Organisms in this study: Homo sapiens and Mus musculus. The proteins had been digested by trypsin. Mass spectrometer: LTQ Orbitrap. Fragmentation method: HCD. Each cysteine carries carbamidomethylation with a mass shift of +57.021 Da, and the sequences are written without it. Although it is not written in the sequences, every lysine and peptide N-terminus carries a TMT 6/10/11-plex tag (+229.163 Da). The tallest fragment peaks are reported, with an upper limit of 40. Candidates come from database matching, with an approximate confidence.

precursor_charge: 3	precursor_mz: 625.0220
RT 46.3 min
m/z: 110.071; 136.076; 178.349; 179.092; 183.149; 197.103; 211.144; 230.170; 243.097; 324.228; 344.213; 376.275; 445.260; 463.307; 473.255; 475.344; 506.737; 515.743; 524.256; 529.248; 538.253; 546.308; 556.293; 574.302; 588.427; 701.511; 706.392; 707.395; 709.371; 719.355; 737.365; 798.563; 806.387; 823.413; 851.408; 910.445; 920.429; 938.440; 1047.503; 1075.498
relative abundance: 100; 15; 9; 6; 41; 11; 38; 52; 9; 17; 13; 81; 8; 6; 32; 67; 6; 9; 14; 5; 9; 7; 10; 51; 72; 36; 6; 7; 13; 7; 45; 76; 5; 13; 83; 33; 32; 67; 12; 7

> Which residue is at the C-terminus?
It is lysine (K).

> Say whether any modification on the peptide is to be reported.
No, there is none to report.

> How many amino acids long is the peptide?
Residues: 12.

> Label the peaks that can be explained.
110.071: imm H
136.076: imm Y
183.149: PL-CO internal
211.144: PL internal
230.170: whole tag
324.228: PLL internal
344.213: b1
376.275: y1
445.260: a2
473.255: b2
475.344: y2
529.248: b7-H2O^2+
538.253: b7^2+
546.308: a3
556.293: b3-H2O
574.302: b3
588.427: y3
701.511: y4
709.371: a4
719.355: b4-H2O
737.365: b4
798.563: y5
823.413: a5
851.408: b5
910.445: a6
920.429: b6-H2O
938.440: b6
1047.503: a7
1075.498: b7

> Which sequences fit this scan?
NETYNSHPLLVK, probability 0.99